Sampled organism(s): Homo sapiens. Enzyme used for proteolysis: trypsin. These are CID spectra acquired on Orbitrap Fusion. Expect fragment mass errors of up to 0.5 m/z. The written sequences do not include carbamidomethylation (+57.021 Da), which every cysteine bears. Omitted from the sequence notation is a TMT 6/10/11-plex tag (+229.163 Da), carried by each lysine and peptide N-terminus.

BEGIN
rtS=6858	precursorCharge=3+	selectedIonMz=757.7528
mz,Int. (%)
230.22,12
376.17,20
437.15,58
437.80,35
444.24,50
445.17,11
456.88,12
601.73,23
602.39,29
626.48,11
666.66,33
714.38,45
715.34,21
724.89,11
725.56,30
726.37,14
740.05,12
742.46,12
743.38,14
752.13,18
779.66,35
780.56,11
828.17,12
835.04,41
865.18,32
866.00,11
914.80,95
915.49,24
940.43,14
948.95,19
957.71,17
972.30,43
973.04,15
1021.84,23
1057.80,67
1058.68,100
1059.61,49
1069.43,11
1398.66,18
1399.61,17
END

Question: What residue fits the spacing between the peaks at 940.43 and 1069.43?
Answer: gap=129.00; residue=glutamate (E); residue mass=129.04

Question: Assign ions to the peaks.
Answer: y14^2+ at 914.80; y5^2+ at 437.15; b2 at 444.24; b5 at 714.38; y15^2+ at 972.30; y11^2+ at 779.66; y9^2+ at 666.66; y13^2+ at 865.18; y4-NH3 at 725.56; y8^2+ at 601.73; b5 M+1 at 715.34; y1 at 376.17; b15^2+ at 948.95; prec-H2O^3+ at 752.13; b11 at 1398.66; b11 M+1 at 1399.61; b7 at 940.43; y4-NH3 M+1 at 726.37; y4 at 742.46; b8 at 1069.43; b10-H2O^2+ at 626.48; b2 M+1 at 445.17

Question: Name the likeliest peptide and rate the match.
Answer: VDVGNPEESLEMPLRK
Estimated confidence: high

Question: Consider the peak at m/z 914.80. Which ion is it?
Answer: You are looking at y14^2+ at m/z 914.80, which corresponds to the last 14 residues (VGNPEESLEMPLRK), charge 2+.

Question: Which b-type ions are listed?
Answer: b2, b5, b7, b8, b11 and b15.

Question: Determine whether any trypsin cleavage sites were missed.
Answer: Cleavage did not occur after R15; the total is 1.